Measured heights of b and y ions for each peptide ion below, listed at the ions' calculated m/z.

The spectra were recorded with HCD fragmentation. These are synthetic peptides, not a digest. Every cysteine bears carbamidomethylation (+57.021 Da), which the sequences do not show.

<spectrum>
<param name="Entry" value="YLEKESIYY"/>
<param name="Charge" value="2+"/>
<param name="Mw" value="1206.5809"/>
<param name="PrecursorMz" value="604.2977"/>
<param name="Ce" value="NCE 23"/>
<mass_to_charge>1044.525 1026.514 931.441 863.451 802.398 750.367 674.303 663.335 545.261 534.292 522.766 513.761 432.229 406.197 375.687 345.145 277.155 182.081</mass_to_charge>
<height>9 69 57 89 9 17 1 5 1 2 2 12 4 6 1 91 33 100</height>
<annotation>"y8" "b8" "y7" "b7" "y6" "b6" "y5" "b5" "y4" "b4" "y8(2+)" "b8(2+)" "b7(2+)" "b3" "b6(2+)" "y2" "b2" "y1"</annotation>
</spectrum>

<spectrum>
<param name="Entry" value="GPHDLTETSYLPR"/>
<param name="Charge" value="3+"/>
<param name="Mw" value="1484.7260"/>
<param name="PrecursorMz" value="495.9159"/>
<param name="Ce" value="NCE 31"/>
<mass_to_charge>1101.485 938.421 865.441 851.389 750.342 736.399 635.351 621.299 548.319 520.251 469.714 433.224 426.198 407.167 385.256 375.674 368.703 318.179 311.153 292.140 274.663 272.172 193.132 175.119 155.081 136.589</mass_to_charge>
<height>2 6 6 7 22 43 95 22 100 16 3 1 4 12 74 6 4 4 4 5 6 65 2 13 4 1</height>
<annotation>"b10" "b9" "y7" "b8" "b7" "y6" "y5" "b6" "y4" "b5" "b9(2+)" "y7(2+)" "b8(2+)" "b4" "y3" "b7(2+)" "y6(2+)" "y5(2+)" "b6(2+)" "b3" "y4(2+)" "y2" "y3(2+)" "y1" "b2" "y2(2+)"</annotation>
</spectrum>

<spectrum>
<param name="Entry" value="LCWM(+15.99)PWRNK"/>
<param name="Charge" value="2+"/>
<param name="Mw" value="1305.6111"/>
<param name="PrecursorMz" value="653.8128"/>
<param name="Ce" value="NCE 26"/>
<mass_to_charge>1033.504 700.389 597.271 517.255 460.201 274.122 147.113</mass_to_charge>
<height>41 100 42 30 14 50 17</height>
<annotation>"y7" "y5" "y8(2+)" "y7(2+)" "b3" "b2" "y1"</annotation>
</spectrum>

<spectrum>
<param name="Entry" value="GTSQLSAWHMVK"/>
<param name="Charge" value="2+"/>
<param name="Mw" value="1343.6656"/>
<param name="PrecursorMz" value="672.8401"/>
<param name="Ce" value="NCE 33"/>
<mass_to_charge>1198.567 1186.604 971.513 968.458 858.429 831.400 771.397 700.360 645.320 644.329 593.805 574.283 550.289 514.281 487.251 486.260 429.718 386.202 377.222 374.167 246.181 246.108 159.076 147.113</mass_to_charge>
<height>4 9 52 5 100 2 24 21 2 4 14 1 3 37 7 4 3 2 19 10 14 2 25 29</height>
<annotation>"b11" "y10" "y8" "b9" "y7" "b8" "y6" "y5" "b7" "y11(2+)" "y10(2+)" "b6" "y9(2+)" "y4" "b5" "y8(2+)" "y7(2+)" "y6(2+)" "y3" "b4" "y2" "b3" "b2" "y1"</annotation>
</spectrum>

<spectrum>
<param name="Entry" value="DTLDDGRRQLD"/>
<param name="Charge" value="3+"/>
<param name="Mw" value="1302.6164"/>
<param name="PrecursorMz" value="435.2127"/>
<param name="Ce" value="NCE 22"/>
<mass_to_charge>594.802 585.797 544.278 487.736 430.223 372.709 217.082 134.045</mass_to_charge>
<height>6 3 100 39 8 9 11 6</height>
<annotation>"y10(2+)" "b10(2+)" "y9(2+)" "y8(2+)" "y7(2+)" "y6(2+)" "b2" "y1"</annotation>
</spectrum>

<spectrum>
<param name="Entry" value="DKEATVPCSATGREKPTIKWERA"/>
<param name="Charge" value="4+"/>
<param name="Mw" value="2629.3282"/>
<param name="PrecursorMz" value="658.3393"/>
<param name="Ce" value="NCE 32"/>
<mass_to_charge>1094.071 1043.547 1000.557 994.013 945.486 865.471 821.955 802.457 796.409 786.436 753.395 729.716 696.034 690.693 689.373 663.011 644.325 630.660 564.830 561.278 545.257 500.782 444.209 373.172 345.190 246.156 244.129</mass_to_charge>
<height>2 4 3 92 14 20 5 4 5 5 9 3 9 2 11 100 7 3 2 13 3 6 6 11 5 2 15</height>
<annotation>"y19(2+)" "y18(2+)" "y8" "y17(2+)" "y16(2+)" "y15(2+)" "y14(2+)" "y6" "y21(3+)" "y13(2+)" "y20(3+)" "y19(3+)" "y18(3+)" "b19(3+)" "y5" "y17(3+)" "b6" "y16(3+)" "y9(2+)" "y4" "b5" "y8(2+)" "b4" "b3" "y5(2+)" "y2" "b2"</annotation>
</spectrum>

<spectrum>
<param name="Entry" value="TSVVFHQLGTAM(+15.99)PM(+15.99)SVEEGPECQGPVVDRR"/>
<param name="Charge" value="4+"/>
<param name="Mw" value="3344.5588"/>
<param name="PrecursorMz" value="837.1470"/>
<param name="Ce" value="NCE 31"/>
<mass_to_charge>1288.635 1217.543 1141.600 1070.563 1029.473 988.958 980.946 969.515 912.494 907.429 863.912 814.378 799.410 749.857 735.663 693.348 686.651 685.336 671.351 656.825 644.821 608.299 571.304 543.777 535.785 534.292 463.762 399.733 387.224 331.220 288.155 189.087 175.119 166.114</mass_to_charge>
<height>21 2 12 6 69 4 10 8 14 63 21 35 17 21 6 3 100 35 7 8 5 2 5 6 4 2 2 1 7 28 11 9 9 19</height>
<annotation>"b12" "y22(2+)" "b11" "b10" "y18(2+)" "b18(2+)" "y17(2+)" "b9" "b8" "y16(2+)" "y15(2+)" "y14(2+)" "b7" "y13(2+)" "y19(3+)" "b13(2+)" "y18(3+)" "y12(2+)" "b6" "y11(2+)" "b12(2+)" "y10(2+)" "b11(2+)" "y9(2+)" "b10(2+)" "b5" "y8(2+)" "y7(2+)" "b4" "y2" "b3" "b2" "y1" "y2(2+)"</annotation>
</spectrum>